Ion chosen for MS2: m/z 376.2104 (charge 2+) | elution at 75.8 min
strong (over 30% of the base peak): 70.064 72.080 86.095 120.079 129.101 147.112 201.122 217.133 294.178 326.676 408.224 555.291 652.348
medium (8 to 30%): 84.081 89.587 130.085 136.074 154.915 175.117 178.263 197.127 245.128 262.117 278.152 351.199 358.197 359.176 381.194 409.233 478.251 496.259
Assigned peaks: 147.112 y1 +K, 294.178 y2 +F, 351.199 y3 +G, 408.224 y4 +G, 555.291 y5 +F, 278.152 y5++, 652.348 y6 +P, 326.676 y6++, 197.127 b2 +VP, 129.101 y1-H2O, 130.085 y1-NH3, 217.133 PF-CO internal, 245.128 PF internal, 262.117 FGG internal, 70.064 P immonium, 72.080 V immonium, 84.081 K-NH3 immonium, 120.079 F immonium
Best match: VPFGGFK
Reliability: 0.99
Next best: nothing close
Molecular formula: C38H54N8O8 | Precursor error: -0.3 ppm | Matched intensity: 72% | Bonds covered: 6 of 6 | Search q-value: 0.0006 | Precursor neutral mass: 750.406 Da | Stretches of unproven order: none

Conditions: The proteins underwent trypsin digestion. These are HCD spectra.